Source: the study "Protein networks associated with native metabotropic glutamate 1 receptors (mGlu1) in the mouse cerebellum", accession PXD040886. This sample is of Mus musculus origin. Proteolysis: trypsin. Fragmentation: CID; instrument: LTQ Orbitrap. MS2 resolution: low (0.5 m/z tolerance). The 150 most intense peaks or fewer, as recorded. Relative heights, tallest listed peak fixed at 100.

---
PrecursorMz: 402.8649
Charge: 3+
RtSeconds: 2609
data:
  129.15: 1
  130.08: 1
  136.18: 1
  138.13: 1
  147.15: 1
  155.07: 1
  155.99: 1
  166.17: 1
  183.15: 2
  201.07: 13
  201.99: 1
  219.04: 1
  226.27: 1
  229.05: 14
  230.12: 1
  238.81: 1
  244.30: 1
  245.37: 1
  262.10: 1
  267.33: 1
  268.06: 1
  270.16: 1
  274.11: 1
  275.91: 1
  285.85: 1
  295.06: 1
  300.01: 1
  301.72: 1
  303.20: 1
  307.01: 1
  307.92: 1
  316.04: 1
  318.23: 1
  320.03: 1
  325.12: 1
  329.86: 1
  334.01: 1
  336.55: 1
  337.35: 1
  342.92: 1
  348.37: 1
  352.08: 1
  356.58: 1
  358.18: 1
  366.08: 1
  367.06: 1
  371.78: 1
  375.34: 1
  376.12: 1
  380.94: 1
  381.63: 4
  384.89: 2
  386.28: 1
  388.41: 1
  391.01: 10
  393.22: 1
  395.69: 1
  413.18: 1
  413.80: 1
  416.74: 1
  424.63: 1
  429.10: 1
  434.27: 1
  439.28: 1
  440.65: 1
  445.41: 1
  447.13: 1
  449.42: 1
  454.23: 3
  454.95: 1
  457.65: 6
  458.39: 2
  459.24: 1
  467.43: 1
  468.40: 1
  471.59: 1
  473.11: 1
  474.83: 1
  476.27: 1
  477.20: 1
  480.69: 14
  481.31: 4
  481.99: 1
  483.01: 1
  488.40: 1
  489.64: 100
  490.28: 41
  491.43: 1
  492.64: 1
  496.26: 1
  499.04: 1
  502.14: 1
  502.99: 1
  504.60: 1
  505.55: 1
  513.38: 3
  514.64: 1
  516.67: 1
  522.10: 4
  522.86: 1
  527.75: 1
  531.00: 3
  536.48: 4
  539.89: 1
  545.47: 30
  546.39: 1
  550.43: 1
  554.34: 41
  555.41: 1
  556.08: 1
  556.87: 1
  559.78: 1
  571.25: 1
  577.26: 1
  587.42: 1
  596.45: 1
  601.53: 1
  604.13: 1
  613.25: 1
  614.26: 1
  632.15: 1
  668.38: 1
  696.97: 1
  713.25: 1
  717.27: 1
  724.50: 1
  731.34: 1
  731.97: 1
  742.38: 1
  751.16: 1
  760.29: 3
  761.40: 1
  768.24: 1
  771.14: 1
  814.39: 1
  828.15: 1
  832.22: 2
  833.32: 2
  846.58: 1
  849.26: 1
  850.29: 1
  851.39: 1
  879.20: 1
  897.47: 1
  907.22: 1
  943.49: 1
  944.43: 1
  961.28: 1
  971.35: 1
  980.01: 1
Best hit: VEAM[+15.9949]FHTLDK
Est. probability: 99%
PTMs: oxidation on M4
Chemical formula: C53H83N13O17S
Monoisotopic mass: 1205.5751 Da
Error: -1.8 ppm
Intensity explained: 65%
Cleavages seen: 6 of 9
Source protein: Metabotropic glutamate receptor 1 (Grm1, P97772)
Observed mass: 1205.573 Da
Fragment matches: 201.07 a(2)+ | 229.05 b(2)+ | 454.23 y(7)++ | 480.69 y(8)-H2O++ | 489.64 y(8)++ | 531.00 b(9)++ | 545.47 y(9)-H2O++ | 554.34 y(9)++ | 760.29 y(6)+ | 761.40 y(6)+ isotope | 832.22 b(7)+ | 833.32 b(7)+ isotope